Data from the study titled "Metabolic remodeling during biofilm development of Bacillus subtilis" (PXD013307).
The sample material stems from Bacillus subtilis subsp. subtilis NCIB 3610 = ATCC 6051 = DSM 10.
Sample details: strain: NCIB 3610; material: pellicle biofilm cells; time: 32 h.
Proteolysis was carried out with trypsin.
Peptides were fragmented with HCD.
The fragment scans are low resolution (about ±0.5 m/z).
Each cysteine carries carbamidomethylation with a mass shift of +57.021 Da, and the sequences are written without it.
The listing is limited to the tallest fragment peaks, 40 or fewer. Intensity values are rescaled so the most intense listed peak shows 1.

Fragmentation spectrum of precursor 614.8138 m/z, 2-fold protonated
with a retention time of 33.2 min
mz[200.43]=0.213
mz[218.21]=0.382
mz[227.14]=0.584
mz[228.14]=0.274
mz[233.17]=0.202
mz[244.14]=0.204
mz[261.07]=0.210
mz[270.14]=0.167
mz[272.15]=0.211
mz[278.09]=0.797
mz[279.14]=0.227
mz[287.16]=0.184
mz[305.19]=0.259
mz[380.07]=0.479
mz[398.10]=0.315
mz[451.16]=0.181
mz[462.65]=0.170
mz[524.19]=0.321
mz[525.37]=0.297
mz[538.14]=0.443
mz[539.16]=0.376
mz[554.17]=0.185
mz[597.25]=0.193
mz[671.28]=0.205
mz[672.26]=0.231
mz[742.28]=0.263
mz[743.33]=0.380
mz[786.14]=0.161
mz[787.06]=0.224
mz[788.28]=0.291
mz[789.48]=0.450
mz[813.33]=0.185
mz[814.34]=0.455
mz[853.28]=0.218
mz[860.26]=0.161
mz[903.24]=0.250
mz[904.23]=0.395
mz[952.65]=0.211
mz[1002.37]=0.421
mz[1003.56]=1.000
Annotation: 538.14 is y4, 788.28 is b6, 261.07 is b2-NH3 or y2-NH3, 278.09 is y2 or b2
Peptide matches:
1. YNVWKPYMK 90%
Chemical formula: C60H85N13O13S
Theoretical neutral mass: 1227.6111 Da
Error: +1.6 ppm
Bonds covered: 2 of 8
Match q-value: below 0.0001
Protein: Uncharacterized protein YrpD (yrpD, O05411)
Organism: Bacillus subtilis
Measured neutral mass: 1227.613 Da
Residues whose order the peaks leave open: Y1-K5, Y7-K9